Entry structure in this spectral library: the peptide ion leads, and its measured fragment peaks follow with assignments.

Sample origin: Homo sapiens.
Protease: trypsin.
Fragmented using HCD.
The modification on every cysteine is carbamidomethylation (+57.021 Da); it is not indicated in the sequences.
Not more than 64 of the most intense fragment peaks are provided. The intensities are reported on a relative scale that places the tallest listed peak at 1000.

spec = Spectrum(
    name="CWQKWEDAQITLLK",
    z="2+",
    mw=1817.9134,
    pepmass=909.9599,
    peakList={
    101.071: (289, "Q immonium"),
    110.071: 96,
    120.080: 443,
    129.102: (541, "y1-H2O"),
    130.065: 102,
    130.086: (126, "y1-NH3"),
    136.075: 239,
    147.112: (377, "y1"),
    159.091: (141, "W immonium"),
    212.102: 128,
    215.138: (112, "int. IT"),
    233.164: 272,
    239.149: 215,
    240.133: 249,
    257.160: (201, "int. QK"),
    260.196: (449, "y2"),
    319.121: (884, "a2"),
    347.115: (800, "b2"),
    364.145: 146,
    373.278: (217, "y3"),
    474.327: (394, "y4"),
    475.175: (750, "b3"),
    587.411: (125, "y5"),
    603.267: (224, "b4"),
    616.760: (235, "b9²⁺"),
    617.262: (246, "b9²⁺+i"),
    661.390: 253,
    673.798: 121,
    714.817: (358, "b11-H2O²⁺"),
    715.317: (360, "b11-NH3²⁺"),
    723.825: (182, "b11²⁺"),
    724.327: (248, "b11²⁺+i"),
    727.897: (118, "y12-H2O²⁺"),
    728.394: (143, "y12-NH3²⁺"),
    771.350: 135,
    772.338: 149,
    773.323: 97,
    786.506: (326, "y7"),
    789.345: (212, "b5"),
    860.459: 90,
    870.340: 121,
    878.850: 309,
    900.953: (149, "precursor-H2O²⁺"),
    901.451: (297, "precursor-NH3²⁺"),
    901.955: (503, "precursor-NH3²⁺+i"),
    902.435: 275,
    918.383: (145, "b6"),
    935.395: 128,
    1030.577: (475, "y9"),
    1032.570: 102,
    1033.410: (189, "b7"),
    1072.551: 166,
    1104.439: (99, "b8"),
    1129.556: 239,
    1216.656: (1000, "y10"),
    1232.495: (106, "b9"),
    1233.497: (108, "b9+i"),
    1276.627: 258,
    1344.744: (396, "y11"),
    1345.778: 352,
    1346.725: 131,
    1407.648: 95,
    1472.808: (150, "y12"),
    1473.812: (186, "y12+i")
}
)
Assignment confidence: near certain, 99%

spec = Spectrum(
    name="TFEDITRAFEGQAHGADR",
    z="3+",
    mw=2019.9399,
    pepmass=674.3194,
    peakList={
    101.071: (79, "Q immonium"),
    102.056: (27, "E immonium"),
    105.556: 18,
    110.072: (135, "H immonium"),
    113.060: 28,
    115.075: 18,
    120.081: (158, "F immonium"),
    123.080: 91,
    129.102: 37,
    139.076: 22,
    143.117: 19,
    150.058: 29,
    158.095: (19, "y1-NH3"),
    159.091: 27,
    169.085: 31,
    175.119: (239, "y1"),
    177.101: 23,
    178.052: 20,
    186.088: (27, "int. GQ"),
    197.128: 25,
    207.078: 18,
    221.128: (1000, "a2"),
    230.022: 22,
    239.127: 18,
    249.123: (220, "b2"),
    270.057: 18,
    278.136: (165, "y5²⁺"),
    316.061: 110,
    327.138: 21,
    392.139: 21,
    418.203: (193, "y4"),
    555.261: (189, "y5"),
    584.855: 35,
    602.864: 113,
    603.858: 32,
    611.760: 18,
    614.357: 72,
    620.871: 88,
    626.300: (83, "y6"),
    640.635: (149, "y17³⁺"),
    656.320: 26,
    657.340: 21,
    699.819: (28, "y13-NH3²⁺"),
    708.336: (88, "y13²⁺"),
    728.399: 79,
    764.883: (162, "y14²⁺"),
    811.371: (90, "y8"),
    813.886: (62, "y15-NH3²⁺"),
    822.395: (340, "y15²⁺"),
    876.464: 26,
    877.913: (120, "y16-H2O²⁺"),
    886.917: (623, "y16²⁺"),
    924.515: 97,
    940.414: (35, "y9"),
    960.449: (65, "y17²⁺"),
    961.433: 54,
    962.451: 28,
    1029.485: 30,
    1158.500: 21,
    1267.595: (30, "b11"),
    1438.676: 27,
    1467.655: 23,
    1707.500: 23,
    2071.496: 25
}
)
Assignment confidence: near certain, 99%

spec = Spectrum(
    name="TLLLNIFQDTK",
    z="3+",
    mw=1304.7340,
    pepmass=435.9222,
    peakList={
    120.082: (1000, "F immonium"),
    123.082: 37,
    129.104: (104, "y1-H2O"),
    136.076: 48,
    147.114: (88, "y1"),
    163.490: 47,
    175.120: 57,
    187.146: (617, "a2"),
    192.245: 46,
    199.182: (245, "int. LL-CO"),
    210.951: 61,
    212.847: 54,
    215.141: (588, "b2"),
    226.084: 53,
    227.178: (57, "int. LL"),
    228.136: (65, "int. LN"),
    248.162: (617, "y2"),
    300.329: 53,
    310.212: (62, "b3-H2O"),
    312.212: 70,
    328.226: (442, "b3"),
    341.221: (60, "int. LLN"),
    345.180: (71, "y3-H2O"),
    363.190: (125, "y3"),
    367.262: 73,
    377.303: 62,
    418.256: 70,
    474.224: (346, "y4-NH3"),
    491.251: (283, "y4"),
    638.319: (584, "y5")
}
)
Assignment confidence: near certain, 99%

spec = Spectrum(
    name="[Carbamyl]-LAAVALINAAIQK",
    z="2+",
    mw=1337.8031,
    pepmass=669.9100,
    peakList={
    120.081: 412,
    128.108: 50,
    129.102: (295, "a1"),
    130.066: 64,
    130.086: (115, "y1-NH3"),
    136.076: 152,
    143.118: (79, "int. AV-CO"),
    147.113: (166, "y1"),
    157.098: (251, "b1"),
    157.134: (63, "int. AL-CO"),
    159.092: 50,
    169.098: 51,
    169.134: 53,
    171.114: (81, "int. AV"),
    173.129: 152,
    175.120: 126,
    185.129: (110, "int. AL"),
    185.165: 72,
    187.145: 93,
    197.129: 86,
    199.133: 78,
    199.181: (74, "int. LI-CO"),
    201.124: 126,
    210.186: 101,
    211.144: 84,
    219.175: 237,
    227.177: (66, "int. LI"),
    228.135: (922, "b2"),
    242.150: (138, "int. IQ"),
    251.151: 86,
    256.167: (72, "int. AAI"),
    257.124: (74, "int. NAA"),
    257.161: (91, "y2-H2O"),
    258.146: (120, "y2-NH3"),
    271.176: (56, "a3"),
    271.275: 182,
    275.172: (139, "y2"),
    299.172: (1000, "b3"),
    329.192: 114,
    359.029: 128,
    361.028: 178,
    365.317: 523,
    370.209: (134, "int. INAA"),
    388.256: (188, "y3"),
    394.344: 52,
    398.240: (514, "b4"),
    400.230: 71,
    459.294: (139, "y4"),
    469.277: (429, "b5"),
    483.296: 119,
    530.328: (69, "y5"),
    537.298: 85,
    554.330: 80,
    582.362: (90, "b6"),
    627.339: 57,
    644.373: (264, "y6"),
    757.460: (298, "y7"),
    811.465: 60,
    820.437: 67,
    836.436: 56,
    870.544: (259, "y8"),
    880.516: 57,
    941.578: (443, "y9"),
    1040.645: (116, "y10")
}
)
Assignment confidence: near certain, 99%